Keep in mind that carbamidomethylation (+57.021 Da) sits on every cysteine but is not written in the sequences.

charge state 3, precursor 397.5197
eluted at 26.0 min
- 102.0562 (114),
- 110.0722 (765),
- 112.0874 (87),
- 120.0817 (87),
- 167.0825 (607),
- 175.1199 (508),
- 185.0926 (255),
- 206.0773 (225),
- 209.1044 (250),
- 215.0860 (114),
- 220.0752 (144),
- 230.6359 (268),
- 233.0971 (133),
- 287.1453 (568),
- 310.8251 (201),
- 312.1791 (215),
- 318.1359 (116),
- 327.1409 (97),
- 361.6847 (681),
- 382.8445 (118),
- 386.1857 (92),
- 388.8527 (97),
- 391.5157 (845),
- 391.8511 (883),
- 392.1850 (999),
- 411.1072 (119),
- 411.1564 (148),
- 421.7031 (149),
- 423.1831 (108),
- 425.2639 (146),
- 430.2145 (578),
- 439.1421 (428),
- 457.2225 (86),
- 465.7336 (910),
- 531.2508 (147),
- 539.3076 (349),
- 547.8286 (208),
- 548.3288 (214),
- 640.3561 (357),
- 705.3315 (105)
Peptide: EMAHFDRER
Confidence: confident, 99%
PTMs: none | Molecular formula: C49H75N17O16S | Calculated monoisotopic mass: 1189.5298 Da | Precursor error: +6.2 ppm | Bond coverage: 6 of 8 | Protein's organism: Homo sapiens
Assignments:
392.1850  prec-H2O³⁺ 13C2
465.7336  y7²⁺
391.8511  prec-H2O³⁺ 13C
391.5157  prec-H2O³⁺
110.0722  immonium H
361.6847  y5²⁺
430.2145  y6²⁺
287.1453  y6³⁺
175.1199  y1
230.6359  y3²⁺
209.1044  internal AH
310.8251  y7³⁺
421.7031  y6-NH3²⁺
531.2508  y8²⁺
233.0971  a2
102.0562  a1
705.3315  y5-NH3
112.0874  immonium R-NH3
120.0817  immonium F
457.2225  y7-NH3²⁺

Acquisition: Taxonomy: Homo sapiens. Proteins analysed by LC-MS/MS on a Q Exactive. Fragmentation by HCD.